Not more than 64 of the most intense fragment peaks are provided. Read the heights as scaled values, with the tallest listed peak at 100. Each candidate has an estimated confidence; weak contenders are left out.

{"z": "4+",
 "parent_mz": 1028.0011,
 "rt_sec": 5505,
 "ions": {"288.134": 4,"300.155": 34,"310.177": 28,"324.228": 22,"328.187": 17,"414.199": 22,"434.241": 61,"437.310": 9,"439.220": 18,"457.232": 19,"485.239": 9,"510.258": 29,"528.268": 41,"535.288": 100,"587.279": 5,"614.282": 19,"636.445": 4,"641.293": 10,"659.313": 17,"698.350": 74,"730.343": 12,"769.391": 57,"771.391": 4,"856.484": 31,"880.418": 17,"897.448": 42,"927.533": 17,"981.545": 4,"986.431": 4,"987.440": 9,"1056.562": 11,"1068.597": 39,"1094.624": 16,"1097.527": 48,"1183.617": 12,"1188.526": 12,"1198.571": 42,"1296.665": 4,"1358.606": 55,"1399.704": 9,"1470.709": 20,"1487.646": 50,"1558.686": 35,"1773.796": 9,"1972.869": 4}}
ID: EVVEAMATNNEKPLILALSNPTSQAEC[Carbamidomethyl]TAEQAYTWTK (99%)
Formula: C177H282N46O62S2; Calculated monoisotopic mass: 4107.9769 Da; Explained intensity: 83%; Bonds covered: 18 of 36; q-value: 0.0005; Protein match: NADP-dependent malic enzyme 2 (NADP-ME2, Q9LYG3); Position in protein: 425-461; Organism: Arabidopsis thaliana; Neutral mass: 4107.975 Da; Order taken from the database: E1-V3, T8-E11, K12-N20, P21-T22, S23-Q24, A29-E30, W35-K37
Peaks accounted for:
internal TW: 288.134
internal VEA: 300.155
b3-H2O: 310.177
internal PLI: 324.228
b3: 328.187
internal PTSQ: 414.199
y3: 434.241
internal PLIL: 437.310
b4-H2O: 439.220
b4: 457.232
internal PTSQA: 485.239
b5-H2O: 510.258
b5: 528.268
y4: 535.288
internal PTSQAE: 614.282
b6-H2O: 641.293
b6: 659.313
y5: 698.350
b7: 730.343
y6: 769.391
y7-NH3: 880.418
y7: 897.448
y17 2+: 986.431
y9: 1097.527
b11: 1188.526
y10: 1198.571
y11: 1358.606
y12: 1487.646
y13: 1558.686
y15: 1773.796

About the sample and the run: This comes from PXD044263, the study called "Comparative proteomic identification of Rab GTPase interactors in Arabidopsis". This sample is of Arabidopsis thaliana origin. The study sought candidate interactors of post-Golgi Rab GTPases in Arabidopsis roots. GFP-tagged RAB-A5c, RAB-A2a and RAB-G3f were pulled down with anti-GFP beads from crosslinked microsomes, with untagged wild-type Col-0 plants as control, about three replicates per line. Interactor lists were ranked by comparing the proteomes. Experimental condition: strain: Col-0; material: roots; treatment: naphthyl acetic acid; dose: 5 µM; time: 3 days after treatment (17 days growth); medium: 0.3x Murashige and Skoog, 1% sucrose, liquid; extract: anti-GFP co-immunoprecipitation of crosslinked microsomes. The digesting enzyme was trypsin. Mass spectrometer: Q Exactive.